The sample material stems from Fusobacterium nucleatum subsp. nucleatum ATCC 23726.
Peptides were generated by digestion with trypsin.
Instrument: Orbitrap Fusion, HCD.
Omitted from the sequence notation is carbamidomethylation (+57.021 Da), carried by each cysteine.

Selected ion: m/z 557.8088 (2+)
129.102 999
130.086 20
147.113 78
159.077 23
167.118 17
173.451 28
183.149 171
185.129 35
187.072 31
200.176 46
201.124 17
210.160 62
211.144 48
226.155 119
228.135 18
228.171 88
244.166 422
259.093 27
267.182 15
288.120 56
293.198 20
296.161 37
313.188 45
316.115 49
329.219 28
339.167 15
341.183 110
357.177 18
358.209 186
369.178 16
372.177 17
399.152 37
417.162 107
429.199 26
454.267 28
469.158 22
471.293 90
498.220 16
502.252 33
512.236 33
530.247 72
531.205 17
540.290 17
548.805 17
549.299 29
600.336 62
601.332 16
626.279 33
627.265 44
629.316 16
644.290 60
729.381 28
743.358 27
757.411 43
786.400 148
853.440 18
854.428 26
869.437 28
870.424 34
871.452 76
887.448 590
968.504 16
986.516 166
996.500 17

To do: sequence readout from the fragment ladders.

Given a precursor m/z of 557.8088 and a charge of 2+, the neutral mass equals 1113.603 Da.

The y-ion series, read from the C-terminus, with a start of 19.018 (water plus a proton):
y1 147.113: +128.095 = K
y2 244.166: +97.053 = P
y3 358.209: +114.043 = N
y4 471.293: +113.084 = L/I
y5 600.336: +129.043 = E
y6 729.381: +129.045 = E
y7 786.400: +57.019 = G
y8 887.448: +101.048 = T
y9 986.516: +99.068 = V
Delta (MH+ - last y): 128.09 = K

b ions: N-terminus first, starting mass one proton (1.007):
b2 228.171: +227.164 = a mass that would fit K + V
b3 329.219: +101.048 = T
b ion 757.411: +428.192 = an unassigned stretch
b ion 871.452: +114.041 = N
b ion 968.504: +97.052 = P
The last b ion falls 128.10 short of MH+ minus water, which corresponds to K

matched_peptide = KVTGEELNPK; calculated_mass = 1113.603 Da. The mass differences alone cannot distinguish L from I.

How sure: very strong
Ions assigned:
147.113,y1
244.166,y2
358.209,y3
471.293,y4
600.336,y5
729.381,y6
786.400,y7
887.448,y8
986.516,y9
228.171,b2
329.219,b3
757.411,b7
871.452,b8
968.504,b9
129.102,y1-H2O
130.086,y1-NH3
226.155,y2-H2O
341.183,y3-NH3
454.267,y4-NH3
869.437,y8-H2O
870.424,y8-NH3
210.160,b2-H2O
211.144,b2-NH3
853.440,b8-H2O
854.428,b8-NH3
200.176,a2
548.805,prec-H2O++
549.299,prec-NH3++
159.077,int. TG
187.072,int. GE
201.124,int. VT
228.135,int. LN
259.093,int. EE
288.120,int. TGE
316.115,int. GEE
339.167,int. ELN-H2O
357.177,int. ELN
372.177,int. EEL
417.162,int. TGEE
429.199,int. GEEL